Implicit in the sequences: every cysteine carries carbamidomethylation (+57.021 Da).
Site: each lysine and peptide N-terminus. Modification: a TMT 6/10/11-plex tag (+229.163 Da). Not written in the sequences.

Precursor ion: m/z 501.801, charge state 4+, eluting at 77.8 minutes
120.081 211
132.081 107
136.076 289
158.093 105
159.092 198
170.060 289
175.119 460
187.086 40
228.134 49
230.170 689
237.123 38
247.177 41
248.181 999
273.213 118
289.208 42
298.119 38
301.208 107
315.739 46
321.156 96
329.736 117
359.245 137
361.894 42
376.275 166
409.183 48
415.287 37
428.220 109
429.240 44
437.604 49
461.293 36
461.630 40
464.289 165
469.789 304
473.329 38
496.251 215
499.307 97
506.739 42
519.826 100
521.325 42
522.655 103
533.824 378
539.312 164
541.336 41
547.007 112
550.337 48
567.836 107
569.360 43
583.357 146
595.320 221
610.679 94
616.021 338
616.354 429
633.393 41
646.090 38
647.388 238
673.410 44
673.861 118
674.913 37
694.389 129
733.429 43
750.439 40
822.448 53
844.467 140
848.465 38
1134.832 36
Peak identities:
mz,ion
175.119,y1
496.251,y4
595.320,y5
694.389,y6
822.448,y7
539.312,y9 2+
673.861,y12 2+
301.208,b1
329.736,b2 2+
464.289,b5 2+
361.894,b6 3+
437.604,b8 3+
522.655,b11 3+
158.093,y1-NH3
321.156,y2-NH3
533.824,b6-NH3 2+
583.357,b7-NH3 2+
647.388,b8-NH3 2+
273.213,a1
136.076,imm(Y)
230.170,cleaved tag
Candidate: AKPGDRVQVVGTYR [0.99]
Molecular formula: C83[13C]8H152N24[15N]2O24 | Matched intensity: 44% | Bond coverage: 10 of 13 | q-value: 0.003 | Protein: DNA replication licensing factor MCM3 (MCM3, P25205) | Observed mass: 2003.175 Da

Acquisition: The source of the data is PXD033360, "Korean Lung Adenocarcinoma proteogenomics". Organism(s): Homo sapiens. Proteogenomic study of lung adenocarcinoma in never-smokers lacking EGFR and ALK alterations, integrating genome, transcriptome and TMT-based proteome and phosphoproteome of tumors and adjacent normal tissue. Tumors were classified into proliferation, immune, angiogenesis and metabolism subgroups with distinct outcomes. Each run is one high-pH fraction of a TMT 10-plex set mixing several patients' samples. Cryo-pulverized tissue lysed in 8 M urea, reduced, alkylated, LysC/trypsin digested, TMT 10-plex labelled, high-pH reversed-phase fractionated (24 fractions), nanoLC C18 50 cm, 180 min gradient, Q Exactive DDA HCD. Recorded for this sample: material: lung tissue; clinical group: never-smoker lung adenocarcinoma without EGFR or ALK alteration; extract: tryptic peptides, high-pH reversed-phase fraction, global proteome; fraction: 12. The peptides result from digestion with trypsin. Fragmentation was carried out by HCD, with Q Exactive as the instrument.